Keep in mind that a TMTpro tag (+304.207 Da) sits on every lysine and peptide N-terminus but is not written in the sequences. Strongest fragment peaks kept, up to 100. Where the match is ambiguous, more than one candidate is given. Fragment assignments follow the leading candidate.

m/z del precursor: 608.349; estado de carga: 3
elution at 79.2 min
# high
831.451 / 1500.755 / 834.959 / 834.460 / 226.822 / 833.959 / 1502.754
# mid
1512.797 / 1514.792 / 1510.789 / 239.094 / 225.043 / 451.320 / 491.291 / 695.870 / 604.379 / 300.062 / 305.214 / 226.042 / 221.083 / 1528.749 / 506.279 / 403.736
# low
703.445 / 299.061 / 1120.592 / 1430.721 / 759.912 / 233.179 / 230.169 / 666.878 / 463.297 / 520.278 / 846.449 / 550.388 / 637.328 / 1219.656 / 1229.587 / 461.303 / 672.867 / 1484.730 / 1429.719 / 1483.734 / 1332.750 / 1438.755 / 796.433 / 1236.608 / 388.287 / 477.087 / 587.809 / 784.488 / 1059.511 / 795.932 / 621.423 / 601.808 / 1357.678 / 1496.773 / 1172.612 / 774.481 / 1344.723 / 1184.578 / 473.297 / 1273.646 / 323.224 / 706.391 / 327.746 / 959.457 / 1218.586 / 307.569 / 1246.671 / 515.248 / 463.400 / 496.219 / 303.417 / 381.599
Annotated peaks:
mz,ion
305.214,intact tag
451.320,y1
463.297,a1
491.291,b1
550.388,y2
604.379,b2
621.423,y3
666.878,y9 2+
703.445,b3
774.481,b4
784.488,y4
1120.592,y7
1219.656,y8
1273.646,b8
1332.750,y9
Matches:
1. WLVANEYAVK + a sodium ion in place of a proton (+21.982 Da) (site open): 40%
Measured neutral mass: 1822.025 Da

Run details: Proteolytic enzyme: trypsin. The mass spectrometer used for acquisition was Orbitrap Fusion Lumos.